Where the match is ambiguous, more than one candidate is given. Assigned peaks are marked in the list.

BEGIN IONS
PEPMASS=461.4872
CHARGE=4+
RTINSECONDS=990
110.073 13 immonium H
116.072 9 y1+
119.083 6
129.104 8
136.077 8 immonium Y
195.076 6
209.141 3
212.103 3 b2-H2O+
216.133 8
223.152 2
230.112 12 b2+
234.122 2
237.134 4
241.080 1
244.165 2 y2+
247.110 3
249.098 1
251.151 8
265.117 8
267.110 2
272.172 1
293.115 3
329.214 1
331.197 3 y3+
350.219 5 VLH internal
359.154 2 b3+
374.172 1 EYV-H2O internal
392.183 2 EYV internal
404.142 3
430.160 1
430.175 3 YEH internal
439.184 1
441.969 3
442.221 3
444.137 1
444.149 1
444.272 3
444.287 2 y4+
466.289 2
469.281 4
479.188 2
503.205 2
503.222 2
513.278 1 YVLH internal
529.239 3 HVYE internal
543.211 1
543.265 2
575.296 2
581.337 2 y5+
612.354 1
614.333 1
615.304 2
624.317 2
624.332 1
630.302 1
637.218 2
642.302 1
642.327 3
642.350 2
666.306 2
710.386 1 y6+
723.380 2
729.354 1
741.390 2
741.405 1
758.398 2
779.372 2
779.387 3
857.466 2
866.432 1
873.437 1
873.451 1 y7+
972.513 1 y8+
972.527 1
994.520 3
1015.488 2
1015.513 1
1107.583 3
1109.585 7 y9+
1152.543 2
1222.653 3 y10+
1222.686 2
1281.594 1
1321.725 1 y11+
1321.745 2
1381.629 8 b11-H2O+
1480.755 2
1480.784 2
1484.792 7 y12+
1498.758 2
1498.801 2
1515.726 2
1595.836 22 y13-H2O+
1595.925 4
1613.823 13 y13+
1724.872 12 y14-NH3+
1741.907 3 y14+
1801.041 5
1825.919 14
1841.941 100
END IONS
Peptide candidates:
1) TQEYVLHVYEHLSKP (0.99)
Modified residues: none
Elemental formula: C85H127N21O25
Calculated monoisotopic mass: 1841.9312 Da
Error: -6.2 ppm
Matched intensity: 35%
Protein's organism: Homo sapiens
Measured neutral mass: 1841.920 Da

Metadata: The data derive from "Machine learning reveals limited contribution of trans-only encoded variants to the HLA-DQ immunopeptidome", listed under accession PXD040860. The sample under study is from Homo sapiens. The sample: run type: fraction series; strain: IHW09072; material: HLA-homozygous B lymphoblastoid cells; medium: RPMI with 15% fetal bovine serum and sodium pyruvate; extract: HLA-DQ-bound peptides (SPVL3 antibody affinity eluate); fraction: RP-HPLC fraction 22. No digest: the peptides were measured without adding a protease. The instrument was TripleTOF 5600.